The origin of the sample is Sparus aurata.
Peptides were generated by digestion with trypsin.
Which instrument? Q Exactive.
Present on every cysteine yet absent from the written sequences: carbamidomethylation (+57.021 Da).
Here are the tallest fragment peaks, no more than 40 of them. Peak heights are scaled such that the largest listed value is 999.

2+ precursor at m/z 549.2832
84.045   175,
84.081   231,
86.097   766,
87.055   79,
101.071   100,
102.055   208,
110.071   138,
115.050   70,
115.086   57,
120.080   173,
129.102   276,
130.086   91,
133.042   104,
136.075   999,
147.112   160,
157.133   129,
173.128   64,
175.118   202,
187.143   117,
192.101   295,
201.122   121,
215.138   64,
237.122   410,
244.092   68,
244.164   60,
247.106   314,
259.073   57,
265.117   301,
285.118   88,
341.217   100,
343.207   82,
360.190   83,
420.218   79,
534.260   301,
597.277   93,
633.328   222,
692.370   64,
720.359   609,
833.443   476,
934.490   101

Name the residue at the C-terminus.
Arginine (R)

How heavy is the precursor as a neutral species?
1096.552 Da; that is (m/z − 1.00728) times 2.

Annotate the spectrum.
imm. L/I at 86.10, imm. N at 87.06, imm. Y at 136.08, int LS-CO at 173.13, y1 at 175.12, int TL-CO at 187.14, int LS at 201.12, int TL at 215.14, a2 at 237.12, b2-H2O at 247.11, b2 at 265.12, b3-H2O at 360.19, y4 at 420.22, y5 at 534.26, y6 at 633.33, y7 at 720.36, y8 at 833.44, y9 at 934.49

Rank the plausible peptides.
#1 YTLSVNTSGR (very strong)

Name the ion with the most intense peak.
That peak, m/z 136.075, is imm. Y: the immonium ion of tyrosine.

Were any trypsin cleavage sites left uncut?
Missed sites: 0.

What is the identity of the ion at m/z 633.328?
m/z: 633.328 | Ion: y6 | Description: the last 6 residues (VNTSGR), charge 1+

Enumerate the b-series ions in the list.
b2.